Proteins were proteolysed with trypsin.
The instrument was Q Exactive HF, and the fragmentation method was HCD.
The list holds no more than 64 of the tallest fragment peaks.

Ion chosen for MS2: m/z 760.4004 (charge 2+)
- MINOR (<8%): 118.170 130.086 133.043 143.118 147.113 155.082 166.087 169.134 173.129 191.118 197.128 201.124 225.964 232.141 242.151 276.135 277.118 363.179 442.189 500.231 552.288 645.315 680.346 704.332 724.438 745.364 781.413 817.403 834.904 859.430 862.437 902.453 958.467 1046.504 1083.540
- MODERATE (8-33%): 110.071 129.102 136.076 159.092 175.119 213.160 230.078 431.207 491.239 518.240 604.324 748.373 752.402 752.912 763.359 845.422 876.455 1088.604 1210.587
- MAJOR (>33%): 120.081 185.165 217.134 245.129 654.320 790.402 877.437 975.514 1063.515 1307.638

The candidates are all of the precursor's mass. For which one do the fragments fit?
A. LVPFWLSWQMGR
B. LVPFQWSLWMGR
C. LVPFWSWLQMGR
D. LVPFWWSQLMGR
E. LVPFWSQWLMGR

The answer is LVPFWSWLQMGR, option C.

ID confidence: confident
Labelled peaks:
175.119,y1 +R
232.141,y2 +G
363.179,y3 +M
491.239,y4 +Q
604.324,y5 +L
790.402,y6 +W
877.437,y7 +S
1063.515,y8 +W
1210.587,y9 +F
1307.638,y10 +P
654.320,y10++
213.160,b2 +LV
859.430,y7-H2O
645.315,y10-H2O++
185.165,a2
169.134,int(VP-CO)
197.128,int(VP)
217.134,int(PF-CO)
242.151,int(LQ)
245.129,int(PF)
431.207,int(PFW)
518.240,int(PFWS)
817.403,int(PFWSWL)
120.081,Imm-F
159.092,Imm-W